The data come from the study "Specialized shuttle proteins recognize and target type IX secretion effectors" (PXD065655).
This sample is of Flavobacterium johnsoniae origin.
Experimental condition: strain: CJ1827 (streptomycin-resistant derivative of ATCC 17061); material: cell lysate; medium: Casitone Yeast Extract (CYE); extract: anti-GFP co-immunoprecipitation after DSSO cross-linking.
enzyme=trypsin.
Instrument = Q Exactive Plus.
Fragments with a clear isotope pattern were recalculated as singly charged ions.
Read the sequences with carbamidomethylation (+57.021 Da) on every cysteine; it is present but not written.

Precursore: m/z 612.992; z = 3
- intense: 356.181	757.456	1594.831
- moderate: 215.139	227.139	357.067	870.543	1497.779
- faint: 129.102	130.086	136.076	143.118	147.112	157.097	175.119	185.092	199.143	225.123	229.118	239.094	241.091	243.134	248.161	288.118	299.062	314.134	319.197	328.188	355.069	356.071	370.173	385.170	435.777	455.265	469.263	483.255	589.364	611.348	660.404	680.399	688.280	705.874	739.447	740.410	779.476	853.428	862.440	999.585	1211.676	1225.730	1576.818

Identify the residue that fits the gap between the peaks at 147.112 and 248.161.
A difference of 101.049 is observed; it matches threonine (T), residue mass 101.048.

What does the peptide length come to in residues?
Number of residues: 17.

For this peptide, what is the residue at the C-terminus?
K (lysine).

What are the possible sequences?
IEPSEATSDKVFTLATK
Reliability: firm, 99%
Alternatives: none

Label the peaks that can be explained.
129.102 -> y1-H2O, 130.086 -> y1-NH3, 147.112 -> y1, 215.139 -> a2, 225.123 -> b2-H2O, 243.134 -> b2, 248.161 -> y2, 288.118 -> internal SEA, 314.134 -> internal EPS, 319.197 -> y3, 385.170 -> internal PSEA, 680.399 -> y6, 705.874 -> y13²⁺, 779.476 -> y7, 853.428 -> y16-H2O²⁺, 862.440 -> y16²⁺, 1497.779 -> y14, 1576.818 -> y15-H2O, 1594.831 -> y15

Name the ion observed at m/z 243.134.
What appears at m/z 243.134 is b2, namely the first 2 residues (IE), charge 1+.

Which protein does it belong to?
Periplasmic chaperone PpiD (SAMN05444388_101527, A0A1M6QR55), residues 461 to 477 (other genes whose proteins hold it: 1).